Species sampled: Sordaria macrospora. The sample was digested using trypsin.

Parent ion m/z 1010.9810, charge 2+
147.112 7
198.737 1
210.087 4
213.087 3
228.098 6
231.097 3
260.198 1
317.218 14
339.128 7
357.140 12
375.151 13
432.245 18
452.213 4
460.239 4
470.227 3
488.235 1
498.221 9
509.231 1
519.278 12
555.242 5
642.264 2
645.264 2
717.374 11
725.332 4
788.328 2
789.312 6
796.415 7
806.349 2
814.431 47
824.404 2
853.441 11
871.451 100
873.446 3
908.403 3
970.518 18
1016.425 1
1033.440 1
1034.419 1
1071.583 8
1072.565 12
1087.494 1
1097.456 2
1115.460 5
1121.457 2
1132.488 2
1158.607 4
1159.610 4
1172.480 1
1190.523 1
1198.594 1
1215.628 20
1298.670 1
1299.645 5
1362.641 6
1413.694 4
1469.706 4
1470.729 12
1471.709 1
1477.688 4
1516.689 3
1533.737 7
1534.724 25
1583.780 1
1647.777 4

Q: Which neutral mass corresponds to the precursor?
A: A neutral mass of 2019.947 Da follows from (m/z − 1.00728) × 2.

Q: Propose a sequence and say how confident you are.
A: GSTEIGNM[+15.9949]GSTVGPPTSN[+0.9840]GIK 0.99

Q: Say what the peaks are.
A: {"y1": 147.112, "internal-TE-H2O": 213.087, "b3-H2O": 228.098, "internal-TE": 231.097, "y2": 260.198, "y3": 317.218, "b4-H2O": 357.140, "b4": 375.151, "y4": 432.245, "a5": 460.239, "b5-H2O": 470.227, "b5": 488.235, "internal-PPTSN[+0.9840]": 498.221, "y5": 519.278, "internal-PPTSN[+0.9840]G": 555.242, "b7-NH3": 642.264, "y7": 717.374, "b8-H2O": 788.328, "b8-NH3": 789.312, "y8-H2O": 796.415, "y8": 814.431, "y9-H2O": 853.441, "y9": 871.451, "y10": 970.518, "b11-H2O": 1033.440, "b11-NH3": 1034.419, "y11": 1071.583, "b12-H2O": 1132.488, "y12": 1158.607, "y12 13C": 1159.610, "y13-NH3": 1198.594, "y13": 1215.628, "y14": 1362.641, "y16-NH3": 1516.689, "y16": 1533.737}

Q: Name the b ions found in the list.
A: b4 and b5.